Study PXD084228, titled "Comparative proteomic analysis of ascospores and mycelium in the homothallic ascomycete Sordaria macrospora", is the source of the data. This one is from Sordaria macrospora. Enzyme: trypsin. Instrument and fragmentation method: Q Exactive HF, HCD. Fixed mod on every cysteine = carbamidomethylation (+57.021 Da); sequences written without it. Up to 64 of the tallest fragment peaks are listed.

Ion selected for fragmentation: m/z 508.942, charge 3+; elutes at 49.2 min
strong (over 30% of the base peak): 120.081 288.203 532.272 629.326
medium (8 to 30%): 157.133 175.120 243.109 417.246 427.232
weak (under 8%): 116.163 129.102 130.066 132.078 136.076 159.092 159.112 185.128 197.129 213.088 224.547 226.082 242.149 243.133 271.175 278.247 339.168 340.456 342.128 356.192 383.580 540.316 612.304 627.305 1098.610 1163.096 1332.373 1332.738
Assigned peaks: 175.12 y(1) +R | 288.20 y(2) +L | 417.25 y(3) +E | 532.27 y(4) +D | 629.33 y(5) +P | 185.13 b(2) +AI | 427.23 b(4) +NQ | 540.32 b(5) +L | 612.30 y(5)-NH3 | 157.13 a(2) | 271.18 a(3) | 213.09 internal PD | 242.15 internal QL | 243.11 internal NQ | 243.13 internal LE | 342.13 internal PDE | 356.19 internal INQ
Peptide candidates: {"AINQLENLPDELR": 0.99}
Matched intensity: 73% | Cleavages seen: 8 of 12 | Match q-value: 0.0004 | Protein match: Presequence protease, mitochondrial (SMACR_03968, A0A8S9A362) | Neutral mass: 1523.804 Da